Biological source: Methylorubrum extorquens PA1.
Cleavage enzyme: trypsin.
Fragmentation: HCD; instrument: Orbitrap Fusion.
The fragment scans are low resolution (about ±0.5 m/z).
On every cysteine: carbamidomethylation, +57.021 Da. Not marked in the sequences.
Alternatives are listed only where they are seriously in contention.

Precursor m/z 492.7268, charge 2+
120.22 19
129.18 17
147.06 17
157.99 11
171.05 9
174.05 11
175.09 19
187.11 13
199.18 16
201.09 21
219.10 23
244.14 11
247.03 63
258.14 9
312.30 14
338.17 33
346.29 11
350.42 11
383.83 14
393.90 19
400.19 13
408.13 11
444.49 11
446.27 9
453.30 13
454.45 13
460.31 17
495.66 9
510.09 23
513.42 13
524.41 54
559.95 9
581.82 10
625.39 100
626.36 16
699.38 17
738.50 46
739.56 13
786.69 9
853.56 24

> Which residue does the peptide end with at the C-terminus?
R (arginine).

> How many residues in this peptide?
Number of residues: 8.

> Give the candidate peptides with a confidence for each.
MDITGEYR (99%)

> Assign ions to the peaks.
175.09 y1, 338.17 y2, 524.41 y4, 625.39 y5, 738.50 y6, 853.56 y7, 247.03 b2, 219.10 a2, 626.36 y5 iso1, 739.56 y6 iso1